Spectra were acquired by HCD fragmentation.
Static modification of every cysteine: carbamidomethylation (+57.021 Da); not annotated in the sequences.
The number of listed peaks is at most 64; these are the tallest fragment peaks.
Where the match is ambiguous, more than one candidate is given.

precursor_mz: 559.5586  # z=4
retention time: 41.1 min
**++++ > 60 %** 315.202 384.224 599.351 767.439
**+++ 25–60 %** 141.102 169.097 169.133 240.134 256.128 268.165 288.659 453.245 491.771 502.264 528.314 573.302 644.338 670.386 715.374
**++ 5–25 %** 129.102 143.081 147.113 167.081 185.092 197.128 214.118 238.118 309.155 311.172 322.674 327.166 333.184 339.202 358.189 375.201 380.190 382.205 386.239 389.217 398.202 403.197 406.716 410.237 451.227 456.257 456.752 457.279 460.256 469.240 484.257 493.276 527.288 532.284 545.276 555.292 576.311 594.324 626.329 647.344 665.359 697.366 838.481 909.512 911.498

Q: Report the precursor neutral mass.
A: 2234.205 Da = 4 × (m/z − 1.00728).

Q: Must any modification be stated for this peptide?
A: Nope.

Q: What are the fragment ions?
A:
129.102	y1-H2O
141.102	int. AP-CO
143.081	int. AA
147.113	y1
167.081	b2-H2O
169.097	int. AP
169.133	int. PV-CO
185.092	b2
197.128	int. PV
214.118	int. AAA
238.118	b3-H2O
240.134	int. AAP
256.128	b3
268.165	int. APV
311.172	int. AAAP
315.202	y3
339.202	int. AAPV
375.201	a4
382.205	int. PAAAA
384.224	y9^2
386.239	y4
389.217	int. AFVA
403.197	b4
410.237	int. PVAAA
453.245	int. PAAAAA
457.279	y5
484.257	b5-H2O
502.264	b5
528.314	y6
573.302	b6
599.351	y7
626.329	b7-H2O
644.338	b7
670.386	y8
697.366	b8-H2O
715.374	b8
767.439	y9
838.481	y10
909.512	y11
911.498	b10

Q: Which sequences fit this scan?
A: PSAFVAAAPVAAATTAAPAAAAAPAK - almost certain

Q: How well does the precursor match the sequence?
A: From the calculated m/z, 559.5588, an error of -0.3 ppm follows.

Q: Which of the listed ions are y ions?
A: y1, y3, y4, y5, y6, y7, y8, y9, y10 and y11.